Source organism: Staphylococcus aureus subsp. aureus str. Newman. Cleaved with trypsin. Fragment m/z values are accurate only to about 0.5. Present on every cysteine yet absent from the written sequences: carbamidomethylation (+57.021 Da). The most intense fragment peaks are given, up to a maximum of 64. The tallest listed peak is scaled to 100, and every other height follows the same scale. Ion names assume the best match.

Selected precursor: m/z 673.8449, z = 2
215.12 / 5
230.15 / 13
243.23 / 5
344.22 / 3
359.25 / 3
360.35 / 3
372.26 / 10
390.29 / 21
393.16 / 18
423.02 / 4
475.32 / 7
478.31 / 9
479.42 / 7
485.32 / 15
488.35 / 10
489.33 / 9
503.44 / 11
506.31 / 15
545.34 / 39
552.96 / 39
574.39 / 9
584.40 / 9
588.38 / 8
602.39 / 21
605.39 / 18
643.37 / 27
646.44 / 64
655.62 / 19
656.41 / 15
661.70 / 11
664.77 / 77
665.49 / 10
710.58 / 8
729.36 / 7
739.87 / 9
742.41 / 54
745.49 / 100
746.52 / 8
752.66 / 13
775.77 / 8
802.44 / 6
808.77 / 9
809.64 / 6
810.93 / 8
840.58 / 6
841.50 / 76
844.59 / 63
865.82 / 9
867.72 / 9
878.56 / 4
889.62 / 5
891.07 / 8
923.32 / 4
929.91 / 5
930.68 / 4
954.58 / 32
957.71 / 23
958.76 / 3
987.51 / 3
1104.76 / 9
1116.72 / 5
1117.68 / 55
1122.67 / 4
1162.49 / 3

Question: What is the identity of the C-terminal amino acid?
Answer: The residue is arginine (R).

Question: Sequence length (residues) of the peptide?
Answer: Its length is 11 residues.

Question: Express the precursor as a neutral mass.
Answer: 1345.675 Da, the result of (m/z minus 1.00728) times 2.

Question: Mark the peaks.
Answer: {"643.37": "y5", "742.41": "y6 +V", "841.50": "y7 +V", "954.58": "y8 +I", "1117.68": "y9 +Y", "230.15": "b2 +TQ", "393.16": "b3 +Y", "506.31": "b4 +I", "605.39": "b5 +V", "1162.49": "b10", "488.35": "b4-18", "588.38": "b5-17", "802.44": "b7-17", "478.31": "a4", "664.77": "p-18^2"}

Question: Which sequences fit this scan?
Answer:
  TQYIVVDDEVR[Label:13C(6)15N(4)] - confident, 99%

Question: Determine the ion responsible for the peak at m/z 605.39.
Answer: The ion b5 gives the peak at m/z 605.39; it corresponds to the first 5 residues (TQYIV), charge 1+.

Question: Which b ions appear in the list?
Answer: b2, b3, b4, b5 and b10.

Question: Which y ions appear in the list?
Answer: y5, y6, y7, y8 and y9.